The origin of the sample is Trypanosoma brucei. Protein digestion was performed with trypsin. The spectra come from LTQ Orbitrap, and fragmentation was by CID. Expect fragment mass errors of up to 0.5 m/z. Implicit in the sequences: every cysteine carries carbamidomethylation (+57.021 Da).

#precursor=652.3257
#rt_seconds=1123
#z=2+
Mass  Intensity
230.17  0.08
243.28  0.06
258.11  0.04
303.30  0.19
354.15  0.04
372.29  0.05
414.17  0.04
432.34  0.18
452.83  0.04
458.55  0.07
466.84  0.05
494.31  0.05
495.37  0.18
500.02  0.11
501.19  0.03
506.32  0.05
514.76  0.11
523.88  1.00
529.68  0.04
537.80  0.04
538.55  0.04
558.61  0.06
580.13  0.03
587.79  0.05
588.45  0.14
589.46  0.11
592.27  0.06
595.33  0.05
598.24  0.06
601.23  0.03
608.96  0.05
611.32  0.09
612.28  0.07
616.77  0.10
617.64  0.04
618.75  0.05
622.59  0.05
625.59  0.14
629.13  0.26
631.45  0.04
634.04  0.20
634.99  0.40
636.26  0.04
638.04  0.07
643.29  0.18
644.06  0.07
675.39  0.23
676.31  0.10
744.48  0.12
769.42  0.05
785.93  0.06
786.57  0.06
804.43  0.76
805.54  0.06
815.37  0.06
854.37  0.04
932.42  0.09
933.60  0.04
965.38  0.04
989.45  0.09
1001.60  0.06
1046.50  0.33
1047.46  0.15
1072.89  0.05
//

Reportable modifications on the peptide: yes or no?
None to report.

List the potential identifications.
{"AWGGKESGVEAGR": 0.99}

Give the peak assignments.
* 230.17 = a2
* 258.11 = b2
* 303.30 = y3
* 354.15 = b4-H2O
* 372.29 = b4
* 414.17 = y4-H2O
* 432.34 = y4
* 466.84 = y9++
* 495.37 = y10++
* 500.02 = b5
* 501.19 = b5 M+1
* 514.76 = y11-H2O++
* 523.88 = y11++
* 588.45 = y6
* 611.32 = b6-H2O
* 616.77 = y12++
* 629.13 = b6
* 643.29 = precursor-H2O++
* 675.39 = y7
* 676.31 = y7 M+1
* 804.43 = y8
* 805.54 = y8 M+1
* 854.37 = b9-H2O
* 932.42 = y9
* 933.60 = y9 M+1
* 989.45 = y10
* 1001.60 = b10
* 1046.50 = y11
* 1047.46 = y11 M+1

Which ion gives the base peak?
The ion observed at m/z 523.88 is y11++. It represents the last 11 residues (GGKESGVEAGR), charge 2+.